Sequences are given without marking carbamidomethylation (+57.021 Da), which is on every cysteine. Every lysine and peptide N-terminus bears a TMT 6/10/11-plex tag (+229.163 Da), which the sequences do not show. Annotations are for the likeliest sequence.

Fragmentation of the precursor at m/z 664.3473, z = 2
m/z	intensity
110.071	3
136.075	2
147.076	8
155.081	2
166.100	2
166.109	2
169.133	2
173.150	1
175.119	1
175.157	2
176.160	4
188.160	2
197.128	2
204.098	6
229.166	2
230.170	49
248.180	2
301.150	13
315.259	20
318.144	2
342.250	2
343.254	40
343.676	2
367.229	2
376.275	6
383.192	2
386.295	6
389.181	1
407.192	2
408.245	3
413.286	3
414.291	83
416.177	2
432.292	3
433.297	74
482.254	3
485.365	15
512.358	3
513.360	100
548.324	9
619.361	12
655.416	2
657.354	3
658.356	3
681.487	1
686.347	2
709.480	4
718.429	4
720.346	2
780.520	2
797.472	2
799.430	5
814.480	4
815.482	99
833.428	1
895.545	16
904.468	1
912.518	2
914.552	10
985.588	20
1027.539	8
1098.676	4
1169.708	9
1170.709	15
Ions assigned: 110.071: immonium H, 147.076: y1+, 204.098: y2+, 230.170: whole tag, 301.150: y3+, 367.229: b1+, 416.177: y4+, 482.254: b2+, 686.347: b4+, 799.430: b5+, 912.518: b6+, 1027.539: b7+
Proposed sequence: HDFGLIDPGQ (90%)
PTMs: only the fixed ones | Molecular formula: C57[13C]4H91N14[15N]O18 | Calculated mass: 1326.6771 Da | Intensity explained: 14% | Bond coverage: 8 of 9 | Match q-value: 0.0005 | Organism: Oceanidesulfovibrio marinus | Order not fixed by the main ion series: F3-G4
Probably co-isolated: IAVPVADGK, charge 2, m/z 664.42; its peaks: 376.275: y1+, 414.291: b2+, 433.297: y2+, 513.360: b3+, 548.324: y3+, 619.361: y4+, 709.480: b5+, 718.429: y5+, 780.520: b6+, 815.482: y6+, 895.545: b7+, 914.552: y7+, 985.588: y8+

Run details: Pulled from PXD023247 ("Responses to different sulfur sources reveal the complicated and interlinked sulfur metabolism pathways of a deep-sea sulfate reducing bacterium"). The analysed material came from Oceanidesulfovibrio marinus. Conditions of this sample: run type: fraction series; strain: CS1; material: cells. Peptides were generated by digestion with trypsin. Precursors were fragmented using HCD; instrument: Q Exactive Plus.